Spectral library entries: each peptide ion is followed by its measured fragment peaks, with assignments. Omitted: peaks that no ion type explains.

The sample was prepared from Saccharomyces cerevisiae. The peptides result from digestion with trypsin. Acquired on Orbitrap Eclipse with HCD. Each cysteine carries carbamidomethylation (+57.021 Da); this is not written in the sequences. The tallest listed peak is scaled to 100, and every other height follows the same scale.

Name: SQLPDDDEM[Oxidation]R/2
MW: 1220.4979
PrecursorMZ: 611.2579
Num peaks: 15
175.119 16 y(1)
199.072 9 b(2)-NH3
216.099 100 b(2)
329.182 6 b(3)
415.168 7 y(7)-CH4SO++
447.169 17 y(7)++
451.198 7 y(3)
503.712 8 y(8)++
567.743 4 y(9)++
681.253 6 y(5)
796.271 7 y(6)
829.333 57 y(7)-CH4SO
893.330 72 y(7)
942.417 15 y(8)-CH4SO
1006.413 8 y(8)
How sure: 0.99

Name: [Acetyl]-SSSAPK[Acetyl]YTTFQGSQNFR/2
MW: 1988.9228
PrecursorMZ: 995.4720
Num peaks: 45
175.119 8 y(1)
199.072 6 b(2)-H2O
240.171 16 int(PK[Acetyl]-CO)
268.166 61 int(PK[Acetyl])
286.104 35 b(3)-H2O
304.116 6 b(3)
306.183 4 int(K[Acetyl]Y-CO)
322.188 5 y(2)
334.177 4 int(K[Acetyl]Y)
339.204 5 int(APK[Acetyl])
357.142 26 b(4)-H2O
375.152 6 b(4)
419.206 2 y(3)-NH3
431.230 25 int(PK[Acetyl]Y)
435.226 2 int(K[Acetyl]YT)
436.231 7 y(3)
532.278 8 int(PK[Acetyl]YT)
564.290 3 y(4)
624.302 2 b(6)-H2O
633.326 2 int(PK[Acetyl]YTT)
651.323 10 y(5)
691.315 2 y(6)-NH3
708.344 34 y(6)
780.399 2 int(PK[Acetyl]YTTF)
799.390 3 y(13)-H2O++
799.891 6 y(13)-NH3++
805.371 3 b(7)
808.399 20 y(13)++
818.393 4 y(7)-H2O
819.375 6 y(7)-NH3
836.402 26 y(7)
983.471 29 y(8)
1067.491 3 y(9)-NH3
1084.519 37 y(9)
1167.554 4 y(10)-H2O
1168.546 4 y(10)-NH3
1185.567 59 y(10)
1330.622 5 y(11)-H2O
1331.618 7 y(11)-H2O iso1
1348.633 65 y(11)
1501.700 3 y(12)-NH3
1518.738 13 y(12)
1597.784 5 y(13)-H2O
1598.775 11 y(13)-NH3
1615.792 100 y(13)
How sure: 0.99

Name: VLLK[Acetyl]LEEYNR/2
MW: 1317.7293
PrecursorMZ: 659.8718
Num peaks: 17
126.091 86 Imm-K(ac)-NH3
136.076 23 Imm-Y
143.118 11 Imm-K(ac)
175.119 26 y(1)
185.165 35 a(2)
213.160 41 b(2)
397.282 16 int(LLK[Acetyl])
452.226 12 y(3)
496.351 8 b(4)
497.254 10 y(7)++
564.245 13 y(4)-NH3
581.269 19 y(4)
710.312 47 y(5)
823.396 100 y(6)
993.502 61 y(7)
1106.586 61 y(8)
1219.664 5 y(9)
How sure: 0.99

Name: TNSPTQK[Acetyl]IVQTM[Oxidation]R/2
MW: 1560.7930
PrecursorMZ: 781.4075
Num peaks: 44
143.118 6 Imm-K(ac)
175.120 41 y(1)
185.092 7 int(SP)
200.140 8 int(VQ-CO)
216.099 73 b(2)
228.136 8 int(VQ)
285.121 14 b(3)-H2O
303.131 33 b(3)
309.157 14 int(PTQ-H2O)
322.155 19 y(2)
327.167 12 int(PTQ)
359.204 11 y(3)-CH4SO
382.173 8 b(4)-H2O
414.201 8 int(SPTQ)
423.204 42 y(3)
487.263 29 y(4)-CH4SO
497.274 18 b(9)-H2O++
531.291 10 y(8)++
551.262 83 y(4)
586.332 38 y(5)-CH4SO
598.345 42 y(10)-CH4SO++
610.357 12 int(PTQK[Acetyl]I)
611.279 11 b(6)-H2O
621.341 15 y(10)-H2O++
621.837 18 y(10)-H2O++ iso1
630.343 100 y(10)++
641.861 20 y(11)-CH4SO++
650.330 91 y(5)
664.855 32 y(11)-H2O++
673.860 34 y(11)++
699.416 50 y(6)-CH4SO
709.425 11 int(PTQK[Acetyl]IV)
763.415 98 y(6)
799.395 15 b(7)
869.522 43 y(7)-CH4SO
933.519 48 y(7)
997.580 26 y(8)-CH4SO
1061.578 28 y(8)
1098.622 10 y(9)-CH4SO
1162.631 40 y(9)
1195.679 47 y(10)-CH4SO
1259.677 45 y(10)
1282.718 10 y(11)-CH4SO
1346.715 18 y(11)
How sure: 0.99

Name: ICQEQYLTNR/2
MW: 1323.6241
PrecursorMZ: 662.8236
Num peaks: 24
133.043 7 Imm-C(cam)
136.076 57 Imm-Y
158.093 7 y(1)-NH3
175.120 47 y(1)
246.128 13 a(2)
274.122 44 b(2)
289.163 11 y(2)
386.169 5 int(QEQ)
390.211 32 y(3)
402.181 6 b(3)
418.141 10 int(CQE)
503.296 25 y(4)
517.256 8 y(8)-H2O++
597.767 7 y(9)-NH3++
666.358 42 y(5)
777.394 8 y(6)-NH3
794.417 34 y(6)
905.446 5 y(7)-H2O
923.460 61 y(7)
935.426 12 b(7)
1033.510 7 y(8)-H2O
1034.494 23 y(8)-NH3
1051.518 100 y(8)
1211.547 17 y(9)
How sure: 0.99